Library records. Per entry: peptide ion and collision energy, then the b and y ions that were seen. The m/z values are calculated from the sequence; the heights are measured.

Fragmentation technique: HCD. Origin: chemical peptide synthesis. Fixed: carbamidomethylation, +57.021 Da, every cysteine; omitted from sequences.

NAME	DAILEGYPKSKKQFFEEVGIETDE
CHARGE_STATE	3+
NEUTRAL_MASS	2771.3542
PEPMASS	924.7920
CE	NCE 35
M/Z | intensity | label
148.060 | 0.403 | y1+
187.071 | 0.293 | b2+
263.087 | 0.542 | y2+
300.155 | 1.000 | b3+
364.135 | 0.189 | y3+
413.239 | 0.169 | b4+
493.178 | 0.047 | y4+
542.282 | 0.045 | b5+
599.304 | 0.106 | b6+
606.262 | 0.008 | y5+
663.283 | 0.024 | y6+
729.901 | 0.007 | b13++
762.352 | 0.050 | y7+
762.367 | 0.050 | b7+
803.435 | 0.014 | b14++
876.970 | 0.023 | b15++
941.491 | 0.021 | b16++
1006.005 | 0.056 | y17++
1006.012 | 0.056 | b17++
1055.546 | 0.044 | b18++
1084.057 | 0.119 | b19++
1140.599 | 0.035 | b20++
1202.642 | 0.011 | b11+
1205.120 | 0.019 | b21++
1330.737 | 0.012 | b12+

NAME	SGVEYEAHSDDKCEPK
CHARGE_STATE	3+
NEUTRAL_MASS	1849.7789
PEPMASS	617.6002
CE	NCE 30
M/Z | intensity | label
145.061 | 0.193 | b2+
147.113 | 0.087 | y1+
244.129 | 0.203 | b3+
244.166 | 0.399 | y2+
558.243 | 0.154 | y9++
593.761 | 0.184 | y10++
658.283 | 0.168 | y11++
739.814 | 0.699 | y12++
804.318 | 1.000 | b14++
804.336 | 1.000 | y13++
853.870 | 0.248 | y14++
882.381 | 0.196 | y15++
978.420 | 0.172 | y8+

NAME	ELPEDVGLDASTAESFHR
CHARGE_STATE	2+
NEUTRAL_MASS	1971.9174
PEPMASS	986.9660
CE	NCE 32
M/Z | intensity | label
175.119 | 0.176 | y1+
243.134 | 0.060 | b2+
312.178 | 0.063 | y2+
340.187 | 0.034 | b3+
459.246 | 0.050 | y3+
546.278 | 0.159 | y4+
675.321 | 0.101 | y5+
683.325 | 0.052 | b6+
695.341 | 0.031 | y13++
746.358 | 0.099 | y6+
752.855 | 0.051 | y14++
847.406 | 0.125 | y7+
865.903 | 0.522 | y16++
922.445 | 0.030 | y17++
934.438 | 0.312 | y8+
1005.475 | 0.483 | y9+
1120.502 | 0.578 | y10+
1233.586 | 0.194 | y11+
1290.607 | 1.000 | y12+
1389.676 | 0.216 | y13+
1504.703 | 0.142 | y14+
1633.745 | 0.055 | y15+
1730.798 | 0.098 | y16+

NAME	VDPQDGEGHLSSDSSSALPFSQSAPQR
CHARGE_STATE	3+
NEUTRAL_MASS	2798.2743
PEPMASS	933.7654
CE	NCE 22
M/Z | intensity | label
175.119 | 0.017 | y1+
215.103 | 0.026 | b2+
303.178 | 0.005 | y2+
312.155 | 0.004 | b3+
387.199 | 0.004 | y7++
400.230 | 0.191 | y3+
440.214 | 0.006 | b4+
471.267 | 0.065 | y4+
509.259 | 0.685 | y9++
555.241 | 0.018 | b5+
558.299 | 0.078 | y5+
565.801 | 0.119 | y10++
601.320 | 0.005 | y11++
612.262 | 0.004 | b6+
644.836 | 0.005 | y12++
669.284 | 0.008 | b13++
686.358 | 0.047 | y6+
688.352 | 0.006 | y13++
712.800 | 0.014 | b14++
731.868 | 0.003 | y14++
741.305 | 0.022 | b7+
756.316 | 0.026 | b15++
773.390 | 0.088 | y7+
799.832 | 0.042 | b16++
832.897 | 0.004 | y16++
835.350 | 0.291 | b17++
876.413 | 0.004 | y17++
891.892 | 0.388 | b18++
920.458 | 0.050 | y8+
935.385 | 0.005 | b9+
940.419 | 0.013 | b19++
1001.485 | 0.008 | y19++
1013.953 | 0.012 | b20++
1017.511 | 1.000 | y9+
1029.996 | 0.008 | y20++
1048.469 | 0.015 | b10+
1057.469 | 0.010 | b21++
1121.498 | 0.006 | b22++
1123.028 | 0.015 | y22++
1130.595 | 0.066 | y10+
1135.501 | 0.008 | b11+
1165.014 | 0.012 | b23++
1180.541 | 0.010 | y23++
1200.533 | 0.024 | b24++
1201.632 | 0.027 | y11+
1222.533 | 0.004 | b12+
1244.570 | 0.004 | y24++
1288.664 | 0.011 | y12+
1293.097 | 0.018 | y25++
1337.560 | 0.006 | b13+
1375.696 | 0.005 | y13+
1424.592 | 0.005 | b14+
1511.625 | 0.007 | b15+
1598.656 | 0.004 | b16+
1669.694 | 0.016 | b17+
1782.778 | 0.066 | b18+

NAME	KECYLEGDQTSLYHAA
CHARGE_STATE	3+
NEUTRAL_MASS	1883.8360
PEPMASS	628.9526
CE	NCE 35
M/Z | intensity | label
161.092 | 0.193 | y2+
258.145 | 0.135 | b2+
298.151 | 1.000 | y3+
347.665 | 0.045 | b5++
381.693 | 0.025 | y7++
412.186 | 0.031 | b6++
418.175 | 0.205 | b3+
461.214 | 0.565 | y4+
498.211 | 0.025 | b8++
574.298 | 0.333 | y5+
581.239 | 0.633 | b4+
661.330 | 0.506 | y6+
694.323 | 0.541 | b5+
762.378 | 0.311 | y7+
823.365 | 0.249 | b6+
880.387 | 0.111 | b7+
890.437 | 0.039 | y8+
995.414 | 0.209 | b8+
1062.485 | 0.040 | y10+
1123.472 | 0.057 | b9+

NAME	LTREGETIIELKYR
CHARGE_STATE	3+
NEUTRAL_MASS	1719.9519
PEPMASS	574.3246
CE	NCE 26
M/Z | intensity | label
175.119 | 0.223 | y1+
215.139 | 0.136 | b2+
233.642 | 0.024 | y3++
290.184 | 0.186 | y4++
338.182 | 0.293 | y2+
343.677 | 0.029 | b6++
354.706 | 0.119 | y5++
371.240 | 0.040 | b3+
394.201 | 0.189 | b7++
411.248 | 0.668 | y6++
450.743 | 0.293 | b8++
466.277 | 0.455 | y3+
467.790 | 0.113 | y7++
500.283 | 0.056 | b4+
507.285 | 0.146 | b9++
518.313 | 0.092 | y8++
571.806 | 0.153 | b10++
579.361 | 0.708 | y4+
675.867 | 0.030 | y11++
686.347 | 0.204 | b6+
708.404 | 1.000 | y5+
787.394 | 0.627 | b7+
804.441 | 0.061 | y13++
821.488 | 0.669 | y6+
900.479 | 0.761 | b8+
1013.563 | 0.108 | b9+
1142.605 | 0.129 | b10+
1255.689 | 0.042 | b11+

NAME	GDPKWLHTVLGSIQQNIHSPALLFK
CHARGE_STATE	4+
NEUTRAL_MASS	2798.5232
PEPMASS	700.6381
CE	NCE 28
M/Z | intensity | label
147.113 | 0.255 | y1+
173.056 | 0.103 | b2+
294.181 | 0.368 | y2+
407.265 | 0.152 | y3+
423.243 | 0.104 | y11+++
456.769 | 0.114 | y8++
468.240 | 0.419 | b8++
517.775 | 0.286 | b9++
574.317 | 0.276 | b10++
646.343 | 0.091 | b12++
688.439 | 0.115 | y6+
698.391 | 0.322 | y12++
760.734 | 0.159 | b21+++
766.915 | 0.108 | b14++
775.471 | 0.274 | y7+
798.449 | 0.394 | y14++
801.450 | 0.240 | y21+++
826.960 | 1.000 | y15++
834.426 | 0.116 | b7+
844.148 | 0.119 | y22+++
876.499 | 0.157 | y23+++
883.502 | 0.949 | y16++
912.530 | 0.420 | y8+
933.036 | 0.210 | y17++
935.473 | 0.133 | b8+
944.507 | 0.106 | b17++
983.560 | 0.209 | y18++
1139.657 | 0.108 | y10+
1140.598 | 0.091 | b21++

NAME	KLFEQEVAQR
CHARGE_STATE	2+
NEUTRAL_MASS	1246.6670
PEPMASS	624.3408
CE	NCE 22
M/Z | intensity | label
175.119 | 0.087 | y1+
242.186 | 0.298 | b2+
303.178 | 0.074 | y2+
374.215 | 0.146 | y3+
389.255 | 0.086 | b3+
473.283 | 0.205 | y4+
503.751 | 0.053 | y8++
518.297 | 0.122 | b4+
560.293 | 0.132 | y9++
602.326 | 0.148 | y5+
730.384 | 0.414 | y6+
775.398 | 0.142 | b6+
859.427 | 0.294 | y7+
874.467 | 0.073 | b7+
945.504 | 0.047 | b8+
1006.495 | 1.000 | y8+
1073.563 | 0.072 | b9+
1119.579 | 0.646 | y9+

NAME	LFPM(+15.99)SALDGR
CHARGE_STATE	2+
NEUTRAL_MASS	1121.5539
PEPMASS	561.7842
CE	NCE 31
M/Z | intensity | label
175.119 | 0.033 | y1+
232.140 | 0.192 | y2+
261.160 | 0.047 | b2+
347.167 | 0.019 | y3+
383.182 | 0.019 | y7++
431.708 | 1.000 | y8++
460.251 | 0.024 | y4+
505.242 | 0.058 | y9++
505.248 | 0.058 | b4+
531.289 | 0.035 | y5+
618.321 | 0.215 | y6+
765.356 | 0.095 | y7+
862.409 | 0.363 | y8+

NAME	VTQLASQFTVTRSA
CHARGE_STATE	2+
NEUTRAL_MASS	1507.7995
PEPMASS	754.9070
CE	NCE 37
M/Z | intensity | label
201.123 | 0.141 | b2+
329.182 | 0.160 | b3+
333.188 | 0.121 | y3+
434.236 | 0.257 | y4+
442.266 | 0.092 | b4+
533.304 | 0.156 | y5+
634.352 | 0.320 | y6+
781.420 | 0.515 | y7+
909.479 | 0.438 | y8+
996.511 | 0.891 | y9+
1067.548 | 1.000 | y10+
1180.632 | 0.412 | y11+
1308.691 | 0.141 | y12+

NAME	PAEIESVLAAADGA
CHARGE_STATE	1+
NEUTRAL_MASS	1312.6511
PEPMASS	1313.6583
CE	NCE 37
M/Z | intensity | label
169.097 | 0.278 | b2+
298.140 | 1.000 | b3+
411.224 | 0.358 | b4+
540.266 | 0.183 | b5+
627.298 | 0.137 | b6+

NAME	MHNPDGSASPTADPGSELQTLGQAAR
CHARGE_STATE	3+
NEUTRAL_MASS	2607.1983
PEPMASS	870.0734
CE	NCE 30
M/Z | intensity | label
175.119 | 0.256 | y1+
246.156 | 0.074 | y2+
269.107 | 0.347 | b2+
317.193 | 0.208 | y3+
383.150 | 0.534 | b3+
445.252 | 0.087 | y4+
502.273 | 0.842 | y5+
615.357 | 0.305 | y6+
664.352 | 1.000 | y13++
716.405 | 0.970 | y7+
810.320 | 0.264 | b8+
844.464 | 0.801 | y8+
856.434 | 0.068 | y17++
897.352 | 0.609 | b9+
957.548 | 0.552 | y9+
1086.590 | 0.174 | y10+
1166.490 | 0.170 | b12+
1173.622 | 0.148 | y11+
1230.644 | 0.195 | y12+
1281.516 | 0.693 | b13+
1327.696 | 0.834 | y13+
1442.723 | 0.080 | y14+

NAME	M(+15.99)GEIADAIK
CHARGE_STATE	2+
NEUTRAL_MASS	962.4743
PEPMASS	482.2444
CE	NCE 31
M/Z | intensity | label
147.113 | 1.000 | y1+
205.064 | 0.533 | b2+
260.197 | 0.301 | y2+
331.234 | 0.315 | y3+
334.107 | 0.593 | b3+
446.261 | 0.305 | y4+
447.191 | 0.042 | b4+
517.298 | 0.775 | y5+
630.382 | 0.675 | y6+
633.255 | 0.031 | b6+
704.292 | 0.029 | b7+
759.425 | 0.249 | y7+
816.446 | 0.345 | y8+